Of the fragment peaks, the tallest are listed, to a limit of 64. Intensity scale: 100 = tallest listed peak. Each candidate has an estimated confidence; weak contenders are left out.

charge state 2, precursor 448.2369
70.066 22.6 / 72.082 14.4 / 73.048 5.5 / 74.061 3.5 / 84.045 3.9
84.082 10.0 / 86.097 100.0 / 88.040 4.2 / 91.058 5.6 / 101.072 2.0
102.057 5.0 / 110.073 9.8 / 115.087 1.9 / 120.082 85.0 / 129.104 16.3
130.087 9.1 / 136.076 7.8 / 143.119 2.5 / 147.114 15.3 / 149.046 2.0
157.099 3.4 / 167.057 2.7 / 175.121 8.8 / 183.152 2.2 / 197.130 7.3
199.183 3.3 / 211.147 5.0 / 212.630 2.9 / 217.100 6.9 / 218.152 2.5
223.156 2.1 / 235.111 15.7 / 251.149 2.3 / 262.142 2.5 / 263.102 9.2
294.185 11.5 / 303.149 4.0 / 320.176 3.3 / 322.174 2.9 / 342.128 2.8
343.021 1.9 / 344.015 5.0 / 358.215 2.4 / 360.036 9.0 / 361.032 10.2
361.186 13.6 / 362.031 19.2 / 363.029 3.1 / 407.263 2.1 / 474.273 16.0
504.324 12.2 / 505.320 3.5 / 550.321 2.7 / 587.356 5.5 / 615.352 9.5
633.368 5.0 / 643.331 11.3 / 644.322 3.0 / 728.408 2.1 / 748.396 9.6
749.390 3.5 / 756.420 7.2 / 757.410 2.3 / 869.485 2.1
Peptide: FDEPLFK, probability 0.99
PTMs: none | Chemical formula: C44H62N8O12 | Monoisotopic mass: 894.4487 Da | Matched intensity: 58% | Cleavages seen: 5 of 6 | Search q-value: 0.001 | Protein match: Endoplasmic reticulum aminopeptidase 2 (ERAP2, Q6P179) | Species: Homo sapiens | Precursor neutral mass: 894.459 Da | Cleavage: one end was not made by the enzyme
Assignments: P immonium 70.066; E-18 immonium 84.045; K-17 immonium 84.082; L/I immonium 86.097; D immonium 88.040; E immonium 102.057; F immonium 120.082; y1-18 129.104; y1-17 130.087; y1 147.114; int. PL-28 183.152; int. PL 211.147; a2 235.111; y2 294.185; int. PLF 358.215; y4 504.324; y5-18 615.352; y5 633.368; y6 748.396

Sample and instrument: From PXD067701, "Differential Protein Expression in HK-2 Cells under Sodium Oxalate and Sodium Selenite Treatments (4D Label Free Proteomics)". The sample under study is from Homo sapiens. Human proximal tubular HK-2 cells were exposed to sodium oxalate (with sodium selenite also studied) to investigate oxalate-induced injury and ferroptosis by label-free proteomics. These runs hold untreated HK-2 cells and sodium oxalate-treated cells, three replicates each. Conditions of this sample: strain: HK-2; material: cells. Digested with trypsin. Note that the data were acquired on Q Exactive with HCD fragmentation.